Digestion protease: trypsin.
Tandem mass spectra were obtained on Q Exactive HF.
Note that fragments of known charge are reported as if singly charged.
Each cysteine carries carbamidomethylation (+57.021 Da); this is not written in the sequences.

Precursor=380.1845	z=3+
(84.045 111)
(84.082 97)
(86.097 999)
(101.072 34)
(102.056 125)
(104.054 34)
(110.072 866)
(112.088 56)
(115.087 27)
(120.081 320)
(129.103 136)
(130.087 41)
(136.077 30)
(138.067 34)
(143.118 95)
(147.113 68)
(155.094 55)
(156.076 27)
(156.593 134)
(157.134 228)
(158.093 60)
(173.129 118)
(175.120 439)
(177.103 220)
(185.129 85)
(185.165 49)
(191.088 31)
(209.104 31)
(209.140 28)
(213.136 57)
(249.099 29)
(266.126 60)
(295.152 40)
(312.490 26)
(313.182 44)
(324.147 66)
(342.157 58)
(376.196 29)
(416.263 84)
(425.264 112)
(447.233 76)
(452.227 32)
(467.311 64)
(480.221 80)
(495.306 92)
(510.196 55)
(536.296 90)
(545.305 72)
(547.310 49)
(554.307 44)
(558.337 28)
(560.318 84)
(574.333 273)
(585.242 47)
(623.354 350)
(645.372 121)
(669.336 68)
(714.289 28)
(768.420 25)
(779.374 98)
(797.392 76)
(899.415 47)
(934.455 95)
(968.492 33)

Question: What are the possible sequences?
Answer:
  GFHQDEIHR (confidence 0.99)

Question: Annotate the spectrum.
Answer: 84.05 (imm(E-H2O)), 86.10 (imm(L/I)), 101.07 (imm(Q)), 102.06 (imm(E)), 110.07 (imm(H)), 112.09 (imm(R-NH3)), 120.08 (imm(F)), 156.59 (y2++), 158.09 (y1-NH3), 175.12 (y1), 177.10 (a2), 213.14 (y3++), 266.13 (int(HQ)), 295.15 (y2-NH3), 324.15 (b3-H2O), 342.16 (b3), 425.26 (y3), 510.20 (int(HQDE)), 536.30 (y4-H2O), 554.31 (y4), 585.24 (b5), 669.34 (y5), 714.29 (b6), 797.39 (y6), 934.46 (y7)

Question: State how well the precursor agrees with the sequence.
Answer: Against the calculated m/z of 380.1845, the error is +0.1 ppm.

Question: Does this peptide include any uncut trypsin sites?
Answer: Count: 0.

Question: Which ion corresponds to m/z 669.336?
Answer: The peak at m/z 669.336 is assigned to y5, which represents the last 5 residues (DEIHR), charge 1+.

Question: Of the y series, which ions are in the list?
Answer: y1, y2, y3, y4, y5, y6 and y7.